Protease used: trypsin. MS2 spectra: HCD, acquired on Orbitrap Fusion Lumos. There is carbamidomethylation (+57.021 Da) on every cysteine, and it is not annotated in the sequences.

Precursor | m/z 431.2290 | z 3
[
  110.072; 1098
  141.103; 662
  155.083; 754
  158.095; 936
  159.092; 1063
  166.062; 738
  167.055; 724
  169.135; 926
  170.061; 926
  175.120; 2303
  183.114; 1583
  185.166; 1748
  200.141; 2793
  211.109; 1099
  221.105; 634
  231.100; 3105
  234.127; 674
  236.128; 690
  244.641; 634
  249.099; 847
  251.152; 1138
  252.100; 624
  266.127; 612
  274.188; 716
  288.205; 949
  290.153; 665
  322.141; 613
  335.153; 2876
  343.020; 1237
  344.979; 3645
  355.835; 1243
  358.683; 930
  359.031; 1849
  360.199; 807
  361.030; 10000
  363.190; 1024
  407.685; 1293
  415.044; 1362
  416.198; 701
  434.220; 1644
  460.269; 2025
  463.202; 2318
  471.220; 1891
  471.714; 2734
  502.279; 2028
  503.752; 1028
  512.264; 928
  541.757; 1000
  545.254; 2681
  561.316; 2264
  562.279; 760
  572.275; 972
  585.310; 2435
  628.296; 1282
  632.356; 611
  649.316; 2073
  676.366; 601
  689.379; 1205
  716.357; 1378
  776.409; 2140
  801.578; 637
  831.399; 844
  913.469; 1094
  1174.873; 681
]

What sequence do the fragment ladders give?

The precursor at m/z 431.2290, charge 3+, has a neutral mass of 1290.665 Da.

y series | from C-terminus | start H2O + H+ (19.018):
y1 175.120: +156.102 = R
y2 274.188: +99.068 = V
y3 460.269: +186.081 = W
y4 561.316: +101.047 = T
y5 632.356: +71.040 = A
y6 689.379: +57.023 = G
y7 776.409: +87.030 = S
y8 913.469: +137.060 = H
Spacing between the final y ion and MH+: 378.20 = a stretch of undetermined residues

So far the sequence reads <gap 378.20>HSGATWVR, with masses in place of the unread parts.

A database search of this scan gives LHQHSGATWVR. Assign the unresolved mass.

- LHQ: calculated 378.202, observed 378.20
Whole peptide: calculated 1290.658 Da, measured 1290.665.

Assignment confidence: confident
Interpreted peaks: immonium H = 110.072, y(1)-NH3 = 158.095, immonium W = 159.092, y(1) = 175.120, b(2) = 251.152, y(2) = 274.188, y(3) = 460.269, y(9)-H2O^2 = 512.264, y(4) = 561.316, y(5) = 632.356, y(6) = 689.379, y(7) = 776.409, y(8) = 913.469